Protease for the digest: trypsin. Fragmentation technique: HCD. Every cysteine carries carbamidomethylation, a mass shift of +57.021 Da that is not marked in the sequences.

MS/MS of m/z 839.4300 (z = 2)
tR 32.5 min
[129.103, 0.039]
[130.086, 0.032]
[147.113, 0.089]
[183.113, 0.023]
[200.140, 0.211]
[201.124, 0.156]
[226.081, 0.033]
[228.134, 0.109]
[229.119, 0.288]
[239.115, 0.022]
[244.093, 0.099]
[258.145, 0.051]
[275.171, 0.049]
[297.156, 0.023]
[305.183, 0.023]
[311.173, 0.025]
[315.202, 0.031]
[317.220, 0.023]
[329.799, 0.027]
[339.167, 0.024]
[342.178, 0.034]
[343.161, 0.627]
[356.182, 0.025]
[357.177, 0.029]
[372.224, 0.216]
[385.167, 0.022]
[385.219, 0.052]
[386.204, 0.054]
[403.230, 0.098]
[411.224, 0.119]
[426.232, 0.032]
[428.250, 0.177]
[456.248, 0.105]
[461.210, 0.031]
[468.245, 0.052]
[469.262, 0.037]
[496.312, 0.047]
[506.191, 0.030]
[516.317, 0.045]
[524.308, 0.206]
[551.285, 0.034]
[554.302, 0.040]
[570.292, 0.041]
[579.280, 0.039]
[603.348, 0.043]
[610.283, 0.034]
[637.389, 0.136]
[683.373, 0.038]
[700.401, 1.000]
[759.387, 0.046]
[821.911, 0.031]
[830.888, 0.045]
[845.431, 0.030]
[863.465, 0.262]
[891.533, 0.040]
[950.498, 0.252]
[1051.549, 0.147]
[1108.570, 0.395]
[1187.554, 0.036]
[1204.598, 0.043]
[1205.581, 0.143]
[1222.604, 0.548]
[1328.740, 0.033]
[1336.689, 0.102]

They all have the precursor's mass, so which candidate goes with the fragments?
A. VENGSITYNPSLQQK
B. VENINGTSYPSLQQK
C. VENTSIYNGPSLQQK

VENINGTSYPSLQQK, option B. b and y ions with a match: 8 for A, 15 for B and 8 for C.

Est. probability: 0.90
Interpreted peaks:
147.113: y1 +K
275.171: y2 +Q
403.230: y3 +Q
516.317: y4 +L
603.348: y5 +S
700.401: y6 +P
863.465: y7 +Y
950.498: y8 +S
1051.549: y9 +T
1108.570: y10 +G
1222.604: y11 +N
229.119: b2 +VE
343.161: b3 +N
456.248: b4 +I
570.292: b5 +N
129.103: y1-H2O
130.086: y1-NH3
258.145: y2-NH3
385.219: y3-H2O
386.204: y3-NH3
683.373: y6-NH3
1204.598: y11-H2O
1205.581: y11-NH3
610.283: b6-NH3
201.124: a2
428.250: a4
200.140: int. NI-CO
226.081: int. EN-H2O
228.134: int. NI
244.093: int. EN
339.167: int. ENI-H2O
342.178: int. NIN
357.177: int. ENI
426.232: int. PSLQ